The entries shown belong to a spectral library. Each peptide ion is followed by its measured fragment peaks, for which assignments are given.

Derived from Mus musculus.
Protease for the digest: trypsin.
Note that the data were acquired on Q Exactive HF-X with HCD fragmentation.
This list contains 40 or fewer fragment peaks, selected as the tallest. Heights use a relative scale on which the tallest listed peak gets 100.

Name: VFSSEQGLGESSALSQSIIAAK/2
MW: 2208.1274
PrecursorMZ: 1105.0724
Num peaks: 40
218.150 21 y2
219.150 20 a2
247.144 21 b2
258.109 8 int EQ
286.102 9
289.187 55 y3
334.177 10 b3
345.138 8 int SEQ
402.272 38 y4
403.194 9 b4-H2O
432.172 10 int SSEQ
451.180 7 int FSSE
514.228 7
515.354 10 y5
522.255 6 a5
532.241 10 b5-H2O
550.251 9 b5
567.273 7
602.280 7
602.389 25 y6
678.308 10 b6
717.315 7 b7-H2O
730.450 10 y7
735.330 13 b7
803.401 7
817.478 42 y8
830.401 10 b8-H2O
848.411 13 b8
930.570 20 y9
1001.602 16 y10
1034.479 8 b10
1088.634 24 y11
1120.144 7
1175.664 52 y12
1304.705 18 y13
1361.728 100 y14
1474.813 18 y15
1531.834 52 y16
1642.863 10 y17-NH3
1659.891 11 y17
Estimated confidence: 99%

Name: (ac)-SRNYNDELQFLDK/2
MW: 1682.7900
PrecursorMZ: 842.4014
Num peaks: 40
120.081 74 F immonium
129.102 100 y1-H2O
130.087 27 y1-NH3
136.076 38 Y immonium
147.113 48 y1
175.119 26
201.123 11
226.119 17
228.134 10
242.148 12 int LQ
244.129 16 y2-H2O
262.140 58 y2
375.224 33 y3
461.182 8 b7^2
517.732 13 b8^2
522.292 33 y4
650.339 8
653.856 8
677.296 9 b5
691.427 11
729.392 8
792.325 39 b6
814.460 14
833.895 14 parent-NH3^2
921.369 48 b7
970.034 36
971.007 9
1006.468 10
1007.479 10
1027.550 11
1034.447 31 b8
1131.625 13
1134.511 12 a9
1162.514 45 b9
1164.499 9
1281.583 16 a10
1309.581 26 b10
1394.675 12 a11
1422.676 16 b11
1537.691 17 b12
Estimated confidence: 99%

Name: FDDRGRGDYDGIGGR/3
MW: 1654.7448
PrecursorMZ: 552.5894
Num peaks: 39
120.081 66 F immonium
129.102 26
136.076 21 Y immonium
147.113 9
158.093 11 y1-NH3
175.119 34 y1
200.103 5
214.666 5
249.123 7
271.643 4
272.136 6 y3-NH3
289.163 13 y3
322.188 2
329.156 12 int DRG
347.167 3
363.177 4
374.180 3 b6^2
426.882 21 y12^3
459.268 41 y5
460.204 34 b8^2
465.223 100 y13^3
599.247 21 b10^2
622.798 4
623.043 5
627.760 5 b11^2
688.818 8 y13-NH3^2
712.811 4 b13^2
737.356 22 y7
746.333 12 y14-NH3^2
802.868 2
803.362 6
805.375 3
830.375 2
861.484 2
882.406 2
902.369 5 b8-NH3
904.438 3
909.403 3 y9
931.392 9
Estimated confidence: 99%

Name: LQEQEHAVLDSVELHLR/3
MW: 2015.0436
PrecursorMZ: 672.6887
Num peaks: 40
147.113 37
157.133 27
173.128 39
175.119 83 y1
185.128 29
187.144 100
201.123 50 int LD-CO
215.139 74
225.123 31 b2-NH3
229.117 28 int LD
242.150 64 b2
243.131 48
322.188 18
342.203 16 int VEL
383.176 18 b6^2
418.696 18 b7^2
425.263 41 y3
451.227 18
485.282 46
538.347 49 y4
547.268 18
570.381 15
578.314 15
595.230 17
653.345 55
667.391 97 y5
717.868 26
776.400 25
780.374 25
836.394 26 b7
853.494 50 y7
878.949 33 y15-H2O^2
887.954 49 y15^2
900.492 34
935.455 32 b8
943.471 28 y16-NH3^2
968.515 67 y8
1081.600 63 y9
1180.671 27 y10
1251.706 24 y11
Estimated confidence: 99%

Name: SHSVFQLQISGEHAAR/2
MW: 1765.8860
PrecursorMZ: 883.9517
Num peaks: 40
129.103 12
172.072 26
175.119 10 y1
225.099 57 b2
244.166 36
257.161 7
285.156 19
294.120 15 b3-H2O
312.131 25 b3
313.188 9
393.189 19 b4-H2O
411.195 9 b4
454.254 11 y4
460.256 22
558.267 9 b5
578.275 11
624.312 8
628.800 12
652.304 10
686.325 9 b6
727.349 21 y7
774.419 8
781.350 11
799.408 9 b7
835.395 100
968.491 22 y9
980.453 7
980.951 11
1018.484 16
1081.577 21 y10
1111.467 8
1155.546 16
1209.635 16 y11
1210.587 14
1211.536 7
1256.594 14
1356.705 28 y12
1426.632 12
1455.773 11 y13
1542.807 19 y14
Estimated confidence: 99%